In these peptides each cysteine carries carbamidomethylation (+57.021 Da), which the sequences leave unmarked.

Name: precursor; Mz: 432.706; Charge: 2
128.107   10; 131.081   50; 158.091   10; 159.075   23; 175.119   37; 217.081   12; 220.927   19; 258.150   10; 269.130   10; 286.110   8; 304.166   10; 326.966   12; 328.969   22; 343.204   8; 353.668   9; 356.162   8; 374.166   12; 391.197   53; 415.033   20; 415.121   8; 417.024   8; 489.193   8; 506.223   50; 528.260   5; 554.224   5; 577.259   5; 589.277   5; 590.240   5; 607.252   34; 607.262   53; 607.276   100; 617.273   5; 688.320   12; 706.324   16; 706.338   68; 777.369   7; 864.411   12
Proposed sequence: SAVTDSER, 99%
Formula: C33H57N11O16; Calculated monoisotopic mass: 863.3985 Da; Explained intensity: 59%
Fragment annotation: {"a(2)": 131.081, "y(1)-NH3": 158.091, "b(2)": 159.075, "y(1)": 175.119, "internal TD": 217.081, "b(3)": 258.150, "y(2)": 304.166, "y(6)++": 353.668, "y(3)-NH3": 374.166, "y(3)": 391.197, "y(4)-NH3": 489.193, "y(4)": 506.223, "y(5)-NH3": 590.240, "y(5)": 607.262, "y(6)-H2O": 688.320, "y(6)": 706.338, "y(7)": 777.369, "parent": 864.411}

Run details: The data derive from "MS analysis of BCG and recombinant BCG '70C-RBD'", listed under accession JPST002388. Experimental condition: organism: Mycobacterium bovis BCG; medium: Sauton medium; extract: SDS-PAGE gel band, in-gel trypsin digest. Proteolytic enzyme: trypsin. Note that the instrument was TripleTOF 5600.